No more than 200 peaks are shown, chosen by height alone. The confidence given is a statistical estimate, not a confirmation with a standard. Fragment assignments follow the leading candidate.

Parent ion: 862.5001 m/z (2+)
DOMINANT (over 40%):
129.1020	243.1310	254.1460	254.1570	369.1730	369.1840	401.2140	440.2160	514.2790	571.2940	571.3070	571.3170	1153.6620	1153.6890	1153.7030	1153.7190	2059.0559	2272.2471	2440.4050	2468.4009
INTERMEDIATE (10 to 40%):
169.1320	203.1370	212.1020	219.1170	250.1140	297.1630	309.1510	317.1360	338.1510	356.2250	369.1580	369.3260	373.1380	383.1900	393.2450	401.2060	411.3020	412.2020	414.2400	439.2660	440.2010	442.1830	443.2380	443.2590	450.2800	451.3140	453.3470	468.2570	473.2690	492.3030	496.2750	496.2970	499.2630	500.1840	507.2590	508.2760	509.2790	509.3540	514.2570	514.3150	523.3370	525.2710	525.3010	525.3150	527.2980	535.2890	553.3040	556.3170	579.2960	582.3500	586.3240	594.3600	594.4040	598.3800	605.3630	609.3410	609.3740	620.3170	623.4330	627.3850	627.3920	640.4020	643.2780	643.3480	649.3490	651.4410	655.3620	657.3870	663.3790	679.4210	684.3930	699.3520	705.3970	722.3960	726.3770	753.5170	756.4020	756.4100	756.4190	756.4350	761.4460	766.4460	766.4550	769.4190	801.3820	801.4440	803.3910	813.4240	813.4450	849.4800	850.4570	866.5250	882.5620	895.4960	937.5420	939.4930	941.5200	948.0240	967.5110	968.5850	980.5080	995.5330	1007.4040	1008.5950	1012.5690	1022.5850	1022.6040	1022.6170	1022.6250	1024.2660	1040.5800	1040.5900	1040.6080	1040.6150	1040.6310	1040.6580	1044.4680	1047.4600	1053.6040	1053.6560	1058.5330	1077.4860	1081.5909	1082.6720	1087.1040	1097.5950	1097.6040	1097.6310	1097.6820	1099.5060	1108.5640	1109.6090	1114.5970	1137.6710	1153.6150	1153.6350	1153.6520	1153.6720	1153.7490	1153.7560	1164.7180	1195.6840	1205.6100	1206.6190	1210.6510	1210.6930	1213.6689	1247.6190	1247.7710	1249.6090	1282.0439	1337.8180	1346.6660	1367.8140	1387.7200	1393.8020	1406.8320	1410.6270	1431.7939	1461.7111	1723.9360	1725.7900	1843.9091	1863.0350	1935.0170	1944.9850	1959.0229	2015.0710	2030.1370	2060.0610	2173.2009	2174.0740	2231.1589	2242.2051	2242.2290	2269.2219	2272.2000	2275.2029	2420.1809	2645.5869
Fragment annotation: y2 at 203.14, y6 at 571.31, y7 at 684.39, y10 at 968.59, y11 at 1097.60, y12 at 1210.69, b4 at 401.21, b5 at 514.28, b7 at 756.41, b8 at 813.45, b9 at 941.52, b10 at 1040.59, b11 at 1153.69, b14 at 1406.83, y6-H2O at 553.30, b3-H2O at 254.15, b4-H2O at 383.19, b5-H2O at 496.28, b10-H2O at 1022.59
Ranked matches:
  ASLELLEGKVLPGVDAL: fairly high
Calculated monoisotopic mass: 1722.9768 Da
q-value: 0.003
Protein match: Phosphoglycerate kinase 1 (PGK1, P00558)
Location: 398-414
Neutral mass: 1722.986 Da

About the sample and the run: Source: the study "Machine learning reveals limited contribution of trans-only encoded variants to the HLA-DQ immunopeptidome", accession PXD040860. Species of origin: Homo sapiens. Sample details: run type: fraction series; strain: IHW09043; material: HLA-homozygous B lymphoblastoid cells; medium: RPMI with 15% fetal bovine serum and sodium pyruvate; extract: HLA-DQ-bound peptides (SPVL3 antibody affinity eluate); fraction: RP-HPLC fraction 26. The spectra come from peptides that were not subjected to protease digestion. MS used: TripleTOF 5600.